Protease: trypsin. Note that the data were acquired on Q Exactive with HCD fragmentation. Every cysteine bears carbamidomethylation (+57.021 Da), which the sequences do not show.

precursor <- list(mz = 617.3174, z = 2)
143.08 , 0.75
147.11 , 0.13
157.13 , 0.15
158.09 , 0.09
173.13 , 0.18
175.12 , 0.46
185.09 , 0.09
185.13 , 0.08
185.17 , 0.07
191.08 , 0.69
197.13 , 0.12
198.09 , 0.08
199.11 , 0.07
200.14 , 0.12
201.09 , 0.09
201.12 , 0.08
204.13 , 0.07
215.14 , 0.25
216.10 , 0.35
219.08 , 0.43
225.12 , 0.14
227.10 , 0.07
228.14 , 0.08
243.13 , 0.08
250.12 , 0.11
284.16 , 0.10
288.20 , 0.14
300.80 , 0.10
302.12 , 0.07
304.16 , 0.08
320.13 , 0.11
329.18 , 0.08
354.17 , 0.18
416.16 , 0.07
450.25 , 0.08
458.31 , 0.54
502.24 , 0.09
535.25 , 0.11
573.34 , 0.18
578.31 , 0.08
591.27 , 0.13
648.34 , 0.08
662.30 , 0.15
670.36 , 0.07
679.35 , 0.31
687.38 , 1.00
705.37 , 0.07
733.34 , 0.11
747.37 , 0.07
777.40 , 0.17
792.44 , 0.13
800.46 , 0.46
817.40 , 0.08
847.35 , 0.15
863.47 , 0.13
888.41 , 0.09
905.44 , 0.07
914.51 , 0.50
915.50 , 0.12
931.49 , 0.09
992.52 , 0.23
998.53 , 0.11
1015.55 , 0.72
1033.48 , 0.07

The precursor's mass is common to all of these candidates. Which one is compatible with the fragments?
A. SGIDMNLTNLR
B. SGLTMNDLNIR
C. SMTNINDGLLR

C
The counts of b and y ions that match are 2 for A, 2 for B and 10 for C.

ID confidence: 99%
Fragment annotation: y6 (687.38) | y9 (1015.55) | a2 (191.08) | y4 (458.31) | y8 (914.51) | y7 (800.46) | y1 (175.12) | b2 (219.08) | internal TN (216.10) | y5 (573.34) | y2 (288.20) | internal NI-28 (200.14) | b3 (320.13) | y9-17 (998.53) | y1-17 (158.09) | internal NI (228.14) | internal TNI (329.18) | internal TN-18 (198.09) | b4-18 (416.16) | y6-17 (670.36) | b3-18 (302.12)